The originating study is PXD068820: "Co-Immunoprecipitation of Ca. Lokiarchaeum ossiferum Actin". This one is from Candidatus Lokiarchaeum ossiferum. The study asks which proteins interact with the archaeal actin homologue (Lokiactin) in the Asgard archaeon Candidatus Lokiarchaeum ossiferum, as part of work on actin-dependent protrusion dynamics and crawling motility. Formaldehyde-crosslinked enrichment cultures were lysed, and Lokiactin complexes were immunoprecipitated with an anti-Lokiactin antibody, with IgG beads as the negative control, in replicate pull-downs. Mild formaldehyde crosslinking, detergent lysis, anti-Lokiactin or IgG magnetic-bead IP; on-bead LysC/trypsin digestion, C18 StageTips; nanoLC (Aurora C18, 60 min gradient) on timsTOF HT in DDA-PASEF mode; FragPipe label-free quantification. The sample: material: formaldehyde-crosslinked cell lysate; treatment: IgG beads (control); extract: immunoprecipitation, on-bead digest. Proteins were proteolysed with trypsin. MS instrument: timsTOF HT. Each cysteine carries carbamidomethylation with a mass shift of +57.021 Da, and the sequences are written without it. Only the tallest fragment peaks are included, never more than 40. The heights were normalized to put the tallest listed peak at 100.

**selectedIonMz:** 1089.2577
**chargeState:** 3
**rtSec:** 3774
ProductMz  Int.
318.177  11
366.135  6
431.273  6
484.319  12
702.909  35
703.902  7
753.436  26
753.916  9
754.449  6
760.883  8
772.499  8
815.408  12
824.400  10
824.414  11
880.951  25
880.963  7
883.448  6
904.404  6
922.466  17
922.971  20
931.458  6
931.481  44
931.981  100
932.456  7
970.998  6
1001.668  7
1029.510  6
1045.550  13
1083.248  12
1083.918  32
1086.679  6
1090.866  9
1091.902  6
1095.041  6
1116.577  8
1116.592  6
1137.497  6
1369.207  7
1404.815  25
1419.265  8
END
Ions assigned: -
Ranking: unidentified
Precursor neutral mass: 3264.751 Da